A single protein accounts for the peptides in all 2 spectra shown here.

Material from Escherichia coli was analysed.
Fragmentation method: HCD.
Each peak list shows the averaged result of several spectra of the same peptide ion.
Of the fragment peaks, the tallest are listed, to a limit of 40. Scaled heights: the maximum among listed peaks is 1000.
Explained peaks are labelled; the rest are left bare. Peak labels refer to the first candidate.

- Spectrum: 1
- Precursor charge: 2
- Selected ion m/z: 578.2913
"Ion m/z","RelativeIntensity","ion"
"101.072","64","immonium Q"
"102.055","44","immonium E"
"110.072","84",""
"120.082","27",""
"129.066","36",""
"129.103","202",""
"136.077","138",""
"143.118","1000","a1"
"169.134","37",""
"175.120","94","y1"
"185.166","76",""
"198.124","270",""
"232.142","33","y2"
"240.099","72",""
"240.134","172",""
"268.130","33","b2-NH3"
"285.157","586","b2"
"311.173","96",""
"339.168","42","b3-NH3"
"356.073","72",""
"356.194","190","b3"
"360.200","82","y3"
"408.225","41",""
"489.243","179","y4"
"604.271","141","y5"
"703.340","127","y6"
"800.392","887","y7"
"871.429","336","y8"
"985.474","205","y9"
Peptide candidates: {"[Carbamidomethyl]-LNAPVDEQGR": "near certain"}

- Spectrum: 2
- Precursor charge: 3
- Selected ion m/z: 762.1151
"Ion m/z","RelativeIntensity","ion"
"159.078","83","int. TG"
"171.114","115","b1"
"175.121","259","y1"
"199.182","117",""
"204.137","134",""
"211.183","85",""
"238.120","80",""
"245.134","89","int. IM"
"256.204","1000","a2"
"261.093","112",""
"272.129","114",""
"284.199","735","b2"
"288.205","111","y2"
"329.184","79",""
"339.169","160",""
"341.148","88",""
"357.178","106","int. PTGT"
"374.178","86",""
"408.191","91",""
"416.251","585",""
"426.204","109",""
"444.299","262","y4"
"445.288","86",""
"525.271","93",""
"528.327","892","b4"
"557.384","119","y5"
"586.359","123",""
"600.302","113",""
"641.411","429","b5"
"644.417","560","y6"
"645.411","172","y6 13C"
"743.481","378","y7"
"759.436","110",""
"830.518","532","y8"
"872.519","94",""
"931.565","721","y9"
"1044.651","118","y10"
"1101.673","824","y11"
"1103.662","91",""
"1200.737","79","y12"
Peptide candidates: {"[Carbamidomethyl]-IIMLIPTGTSVGLTSVSLGVIR": "very likely"}

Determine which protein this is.
Phosphate acetyltransferase (pta, P0A9M8).

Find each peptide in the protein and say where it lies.
IIMLIPTGTSVGLTSVSLGVIR (4-25), LNAPVDEQGR (175-184).

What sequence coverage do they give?
4%, that is 32 of 714 residues.